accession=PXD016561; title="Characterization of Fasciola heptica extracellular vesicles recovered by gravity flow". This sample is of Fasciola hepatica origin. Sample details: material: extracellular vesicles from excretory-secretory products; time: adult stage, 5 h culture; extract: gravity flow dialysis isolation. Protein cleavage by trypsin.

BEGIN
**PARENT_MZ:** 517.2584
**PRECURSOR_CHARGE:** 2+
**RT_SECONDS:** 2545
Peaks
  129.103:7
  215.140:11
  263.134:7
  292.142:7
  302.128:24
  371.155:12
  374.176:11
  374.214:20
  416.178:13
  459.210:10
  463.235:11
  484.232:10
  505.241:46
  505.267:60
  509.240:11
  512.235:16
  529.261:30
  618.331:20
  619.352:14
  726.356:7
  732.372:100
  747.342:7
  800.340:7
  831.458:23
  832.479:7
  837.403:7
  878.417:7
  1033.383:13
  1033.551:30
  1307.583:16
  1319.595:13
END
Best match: SDVNIMAQR
Chance of being right: 0.99
Modifications: none | Chemical formula: C41H72N14O15S | Mass error: +0.0 ppm | Explained intensity: 39% | Bonds covered: 5 of 8 | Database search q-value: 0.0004 | From protein: Aspartate aminotransferase (D915_008000, A0A4E0RKR3) | Position in protein: 314-322 | Measured neutral mass: 1032.502 Da | Order not fixed by the main ion series: S1-D2, A7-R9
Fragment matches:
  374.214 y3
  416.178 b4
  512.235 b5-NH3
  529.261 b5
  618.331 y5
  732.372 y6
  831.458 y7